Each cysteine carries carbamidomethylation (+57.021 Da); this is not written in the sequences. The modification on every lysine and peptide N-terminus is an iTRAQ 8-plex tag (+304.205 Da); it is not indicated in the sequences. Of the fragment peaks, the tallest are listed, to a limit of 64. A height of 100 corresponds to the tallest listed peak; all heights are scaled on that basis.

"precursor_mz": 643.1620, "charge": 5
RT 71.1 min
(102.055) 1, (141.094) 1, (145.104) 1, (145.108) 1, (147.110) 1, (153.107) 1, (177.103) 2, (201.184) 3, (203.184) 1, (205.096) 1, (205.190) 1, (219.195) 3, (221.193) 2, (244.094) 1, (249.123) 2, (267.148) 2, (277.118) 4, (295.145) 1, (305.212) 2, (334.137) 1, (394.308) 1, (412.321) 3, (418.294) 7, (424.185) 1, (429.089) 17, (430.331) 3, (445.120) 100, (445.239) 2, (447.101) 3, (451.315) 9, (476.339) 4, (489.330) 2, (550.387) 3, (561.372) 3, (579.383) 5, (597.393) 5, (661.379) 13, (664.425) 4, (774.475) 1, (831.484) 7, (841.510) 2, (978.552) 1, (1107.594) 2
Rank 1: LAGDLGFEFFEASAKENINVK, 99%
PTMs: only the fixed ones
Elemental formula: C126[13C]21H231N34[15N]3O42
Matched intensity: 25%
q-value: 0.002
Protein match: GTP-binding protein Rab-3D (Rab3d, Q63942)
Protein positions: 153-173
Peak identities:
(102.055) 1 <immonium E>, (141.094) 1 <unknown>, (145.104) 1 <unknown>, (145.108) 1 <unknown>, (147.110) 1 <unknown>, (153.107) 1 <unknown>, (177.103) 2 <unknown>, (201.184) 3 <unknown>, (203.184) 1 <unknown>, (205.096) 1 <unknown>, (205.190) 1 <unknown>, (219.195) 3 <unknown>, (221.193) 2 <unknown>, (244.094) 1 <int AGD>, (249.123) 2 <unknown>, (267.148) 2 <unknown>, (277.118) 4 <unknown>, (295.145) 1 <unknown>, (305.212) 2 <whole tag>, (334.137) 1 <int GFE>, (394.308) 1 <unknown>, (412.321) 3 <unknown>, (418.294) 7 <b1>, (424.185) 1 <int FEF>, (429.089) 17 <unknown>, (430.331) 3 <unknown>, (445.120) 100 <unknown>, (445.239) 2 <unknown>, (447.101) 3 <unknown>, (451.315) 9 <y1>, (476.339) 4 <unknown>, (489.330) 2 <b2>, (550.387) 3 <y2>, (561.372) 3 <unknown>, (579.383) 5 <unknown>, (597.393) 5 <unknown>, (661.379) 13 <b4>, (664.425) 4 <y3>, (774.475) 1 <b5>, (831.484) 7 <b6>, (841.510) 2 <y10^2>, (978.552) 1 <b7>, (1107.594) 2 <b8>

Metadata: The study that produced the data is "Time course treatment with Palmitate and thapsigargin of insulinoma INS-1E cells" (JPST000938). Sample origin: Rattus rattus. The sample: material: INS-1E insulinoma cells; strain: INS-1E. Enzyme used for proteolysis: trypsin. Fragmentation: HCD; instrument: LTQ Orbitrap Velos.